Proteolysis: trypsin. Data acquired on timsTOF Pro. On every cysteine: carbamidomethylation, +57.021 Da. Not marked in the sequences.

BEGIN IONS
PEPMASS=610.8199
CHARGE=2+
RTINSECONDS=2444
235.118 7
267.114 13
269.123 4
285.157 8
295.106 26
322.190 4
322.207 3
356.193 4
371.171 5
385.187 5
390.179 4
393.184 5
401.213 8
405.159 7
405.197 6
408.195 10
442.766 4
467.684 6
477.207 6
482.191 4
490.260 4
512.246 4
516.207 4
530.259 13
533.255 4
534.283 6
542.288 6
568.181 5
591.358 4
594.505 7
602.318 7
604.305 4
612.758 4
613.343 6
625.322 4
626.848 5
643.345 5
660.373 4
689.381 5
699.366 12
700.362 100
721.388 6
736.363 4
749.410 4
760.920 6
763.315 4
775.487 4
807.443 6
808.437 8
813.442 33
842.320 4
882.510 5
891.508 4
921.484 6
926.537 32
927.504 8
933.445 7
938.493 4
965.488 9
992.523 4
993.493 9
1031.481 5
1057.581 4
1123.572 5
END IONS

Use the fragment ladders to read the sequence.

A neutral mass of 1219.625 Da follows from the precursor at m/z 610.8199 with charge 2+.

y series, read from the C-terminus, beginning at water plus a proton (19.018):
y? 401.213: +382.195 = residues left unassigned
y? 530.259: +129.046 = E
y? 643.345: +113.086 = L/I
y? 700.362: +57.017 = G
y? 813.442: +113.080 = L/I
y? 926.537: +113.095 = L/I
y? 1057.581: +131.044 = M
Delta mass, final y ion to intact peptide (MH+): 163.05 = Y

Take a proton (1.007) as the start and read the b series from the N-terminus:
b2 295.106: +294.099 = perhaps F + M(+15.99), or M + Y (order unknown)
b3 408.195: +113.089 = L/I

These singly charged ions give only part of the sequence: YMLLGLE{382.195}. Leu and Ile weigh the same, so both are written L.

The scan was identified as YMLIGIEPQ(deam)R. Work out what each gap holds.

The gap of 382.195 is PQ(deam)R, calculated 382.196.
Calculated mass 1219.627 Da; observed 1219.625 Da.

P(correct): 0.98
Fragment matches: 267.114 [a2]; 295.106 [b2]; 390.179 [b3-H2O]; 401.213 [y3]; 408.195 [b3]; 512.246 [y4-H2O]; 530.259 [y4]; 602.318 [prec-NH3 2+]; 625.322 [y5-H2O]; 643.345 [y5]; 700.362 [y6]; 813.442 [y7]; 926.537 [y8]; 1057.581 [y9]